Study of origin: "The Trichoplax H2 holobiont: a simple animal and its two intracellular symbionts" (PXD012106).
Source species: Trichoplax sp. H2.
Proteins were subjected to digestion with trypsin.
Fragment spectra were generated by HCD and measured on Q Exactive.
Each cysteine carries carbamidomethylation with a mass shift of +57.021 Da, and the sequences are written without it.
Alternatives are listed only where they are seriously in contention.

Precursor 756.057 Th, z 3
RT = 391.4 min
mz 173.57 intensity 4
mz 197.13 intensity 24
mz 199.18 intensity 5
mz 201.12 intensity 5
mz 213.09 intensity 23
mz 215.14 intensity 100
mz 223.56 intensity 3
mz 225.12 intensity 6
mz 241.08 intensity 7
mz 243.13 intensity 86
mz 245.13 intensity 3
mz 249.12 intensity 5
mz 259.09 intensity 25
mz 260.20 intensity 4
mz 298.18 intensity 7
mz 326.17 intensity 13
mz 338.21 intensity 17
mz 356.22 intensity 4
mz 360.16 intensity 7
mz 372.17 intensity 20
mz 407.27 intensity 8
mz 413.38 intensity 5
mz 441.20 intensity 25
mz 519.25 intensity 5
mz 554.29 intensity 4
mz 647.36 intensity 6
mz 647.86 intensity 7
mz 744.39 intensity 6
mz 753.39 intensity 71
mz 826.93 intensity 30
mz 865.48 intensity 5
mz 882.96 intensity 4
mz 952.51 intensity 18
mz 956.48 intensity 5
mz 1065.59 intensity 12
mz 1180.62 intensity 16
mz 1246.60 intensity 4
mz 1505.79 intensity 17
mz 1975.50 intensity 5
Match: ELLEEFPDIDISSQKDFIK
Confidence: very strong
Alternatives: -
PTMs: none
Chemical formula: C103H160N22O35
Share of listed intensity explained: 88%
Bond coverage: 11 of 18
Protein: DEK-C domain-containing protein (TRIADDRAFT_57904, B3S228)
Observed mass: 2265.149 Da
Explained peaks: int(IS) (201.12) | int(PD) (213.09) | a2 (215.14) | b2-H2O (225.12) | int(EE-H2O) (241.08) | b2 (243.13) | int(FP) (245.13) | int(EE) (259.09) | y2 (260.20) | int(PDI) (326.17) | b3-H2O (338.21) | b3 (356.22) | int(FPD) (360.16) | int(LEE) (372.17) | y3 (407.27) | int(PDID) (441.20) | int(LEEF) (519.25) | int(PDIDI) (554.29) | y11^2 (647.36) | y11^2 13C (647.86) | y13-H2O^2 (744.39) | y13^2 (753.39) | y14^2 (826.93) | y7 (865.48) | y8 (952.51) | y9 (1065.59) | y10 (1180.62) | y13 (1505.79)